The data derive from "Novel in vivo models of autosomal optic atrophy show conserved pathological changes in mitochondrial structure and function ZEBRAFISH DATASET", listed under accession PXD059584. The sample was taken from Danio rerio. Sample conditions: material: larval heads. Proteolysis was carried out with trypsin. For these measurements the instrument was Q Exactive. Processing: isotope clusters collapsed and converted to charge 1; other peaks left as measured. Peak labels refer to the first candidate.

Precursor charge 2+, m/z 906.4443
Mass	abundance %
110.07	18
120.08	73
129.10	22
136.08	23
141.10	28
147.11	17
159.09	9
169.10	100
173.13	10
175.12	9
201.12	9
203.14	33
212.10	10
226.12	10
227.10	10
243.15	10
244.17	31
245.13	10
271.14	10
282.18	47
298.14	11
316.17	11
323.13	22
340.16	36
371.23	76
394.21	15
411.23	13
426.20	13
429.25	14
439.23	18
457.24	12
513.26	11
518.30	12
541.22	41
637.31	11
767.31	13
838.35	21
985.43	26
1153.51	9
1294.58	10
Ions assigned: 203.14 y(2) +LA, 371.23 y(4) +PA, 518.30 y(5) +F, 271.14 b(4), 457.24 b(6) +SV, 1294.58 b(14), 340.16 b(5)-H2O, 439.23 b(6)-H2O, 243.15 a(4), 429.25 a(6), 282.18 internal PAL, 298.14 internal PEA, 316.17 internal AFP, 426.20 internal PNVD, 541.22 internal PNVDD, 120.08 imm(F)
Top hit: GGGVSVPNVDDPEAFPALA (fairly confident, 90%)
Theoretical neutral mass: 1810.8737 Da; Error: +0.2 ppm; Bonds covered: 5 of 18; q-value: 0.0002; Source protein: SERPINE1 mRNA-binding protein 1 isoform X1 (serbp1b, E7EYQ0)